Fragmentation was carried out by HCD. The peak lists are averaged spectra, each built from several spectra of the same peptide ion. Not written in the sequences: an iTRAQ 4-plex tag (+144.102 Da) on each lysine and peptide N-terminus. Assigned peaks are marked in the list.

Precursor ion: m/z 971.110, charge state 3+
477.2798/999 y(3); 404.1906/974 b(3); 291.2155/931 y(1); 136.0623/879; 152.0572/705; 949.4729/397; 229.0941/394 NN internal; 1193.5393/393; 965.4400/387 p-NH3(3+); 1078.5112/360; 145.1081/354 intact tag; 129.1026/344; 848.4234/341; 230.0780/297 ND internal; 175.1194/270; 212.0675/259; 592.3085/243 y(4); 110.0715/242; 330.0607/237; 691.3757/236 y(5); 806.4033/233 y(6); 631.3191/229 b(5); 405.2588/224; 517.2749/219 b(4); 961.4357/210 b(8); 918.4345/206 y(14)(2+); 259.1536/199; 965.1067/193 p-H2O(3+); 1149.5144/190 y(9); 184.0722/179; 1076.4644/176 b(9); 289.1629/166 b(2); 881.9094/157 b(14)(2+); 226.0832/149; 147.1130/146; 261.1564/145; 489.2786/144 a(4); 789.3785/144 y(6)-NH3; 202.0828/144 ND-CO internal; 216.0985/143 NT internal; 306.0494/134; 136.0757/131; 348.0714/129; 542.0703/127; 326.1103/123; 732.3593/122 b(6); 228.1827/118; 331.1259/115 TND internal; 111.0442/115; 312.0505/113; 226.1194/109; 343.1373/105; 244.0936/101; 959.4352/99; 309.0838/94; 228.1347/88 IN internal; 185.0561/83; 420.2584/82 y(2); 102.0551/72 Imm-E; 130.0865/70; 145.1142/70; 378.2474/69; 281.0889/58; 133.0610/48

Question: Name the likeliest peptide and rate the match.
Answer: SGDINTNDDKNNADNNDDVDGEK
Confidence: 99%

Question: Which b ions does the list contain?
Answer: b2, b3, b4, b5, b6, b8, b9 and b14.